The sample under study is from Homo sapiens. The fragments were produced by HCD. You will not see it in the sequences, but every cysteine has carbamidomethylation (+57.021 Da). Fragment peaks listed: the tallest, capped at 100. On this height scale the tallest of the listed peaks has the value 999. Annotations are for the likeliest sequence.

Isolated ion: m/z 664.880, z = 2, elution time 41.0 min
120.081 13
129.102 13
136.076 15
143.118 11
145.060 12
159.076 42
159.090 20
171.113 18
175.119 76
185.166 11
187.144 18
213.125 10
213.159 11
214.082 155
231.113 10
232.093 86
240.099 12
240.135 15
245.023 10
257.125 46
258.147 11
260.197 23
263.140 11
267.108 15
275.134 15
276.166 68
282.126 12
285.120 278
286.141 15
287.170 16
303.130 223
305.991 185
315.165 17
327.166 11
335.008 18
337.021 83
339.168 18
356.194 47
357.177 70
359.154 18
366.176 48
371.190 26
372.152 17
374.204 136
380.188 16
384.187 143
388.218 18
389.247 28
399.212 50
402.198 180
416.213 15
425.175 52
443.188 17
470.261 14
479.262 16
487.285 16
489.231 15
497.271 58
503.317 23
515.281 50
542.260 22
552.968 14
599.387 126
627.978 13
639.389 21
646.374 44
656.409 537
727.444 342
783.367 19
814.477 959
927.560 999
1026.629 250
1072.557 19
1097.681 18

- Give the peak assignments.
  927.560 is y9 | 814.477 is y8 | 656.409 is y6 | 727.444 is y7 | 285.120 is b4-18 | 1026.629 is y10 | 303.130 is b4 | 402.198 is b5 | 214.082 is b3-18 | 384.187 is b5-18 | 374.204 is a5 | 599.387 is y5 | 232.093 is b3 | 175.119 is y1 | 276.166 is y2 | 497.271 is b6-18 | 515.281 is b6 | 159.076 is int. SA | 389.247 is y3 | 171.113 is int. AV | 315.165 is int. GSAV | 487.285 is a6 | 275.134 is a4 | 145.060 is b2 | 213.159 is int. VL | 143.118 is int. AV-28 | 185.166 is int. VL-28

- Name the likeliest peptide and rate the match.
  SGSAVLSAGPIITR
Confidence: very high, 99%

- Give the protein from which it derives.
  Zona pellucida-like domain-containing protein 1 (ZPLD1, Q8TCW7), residues 333 to 346.

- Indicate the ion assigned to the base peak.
  The ion at m/z 927.560 is y9, corresponding to the last 9 residues (LSAGPIITR), charge 1+.